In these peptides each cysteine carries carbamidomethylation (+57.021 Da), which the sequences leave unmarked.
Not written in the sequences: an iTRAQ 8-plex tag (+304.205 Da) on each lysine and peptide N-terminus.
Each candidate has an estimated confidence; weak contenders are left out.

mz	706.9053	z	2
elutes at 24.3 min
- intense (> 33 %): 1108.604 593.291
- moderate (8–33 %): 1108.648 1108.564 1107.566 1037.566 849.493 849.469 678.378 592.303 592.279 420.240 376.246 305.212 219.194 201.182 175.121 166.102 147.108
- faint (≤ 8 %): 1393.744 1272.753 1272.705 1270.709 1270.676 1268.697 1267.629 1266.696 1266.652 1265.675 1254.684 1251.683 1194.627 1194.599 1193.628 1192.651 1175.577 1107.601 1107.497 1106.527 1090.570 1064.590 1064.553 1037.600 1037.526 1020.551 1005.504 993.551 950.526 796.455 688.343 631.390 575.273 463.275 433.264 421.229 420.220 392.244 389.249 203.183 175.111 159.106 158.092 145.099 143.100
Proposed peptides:
#1 ASTPYTVTLR: very strong, 99%
Molecular formula: C56[13C]7H105N16[15N]O19; Monoisotopic mass: 1411.7978 Da; Precursor mass error: -1.2 ppm; Share of listed intensity explained: 17%; Bond coverage: 5 of 9; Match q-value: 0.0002; Protein match: Tenascin C (TNC, A0ABI7X4E5); Residues: 1318-1327; Species: Felis catus; Measured neutral mass: 1411.796 Da
Ions assigned:
1037.566: y9
376.246: b1
175.121: y1
849.493: y7
305.212: cleaved tag
1107.601: b8-H2O
463.275: b2
950.526: y8
389.249: y3
158.092: y1-NH3
1020.551: y9-NH3

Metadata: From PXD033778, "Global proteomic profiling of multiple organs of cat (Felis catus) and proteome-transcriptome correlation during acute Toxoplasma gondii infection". Material from Felis catus was analysed. Recorded for this sample: time: 7 days post-infection. The peptides result from digestion with trypsin. The measurements were made on TripleTOF 5600.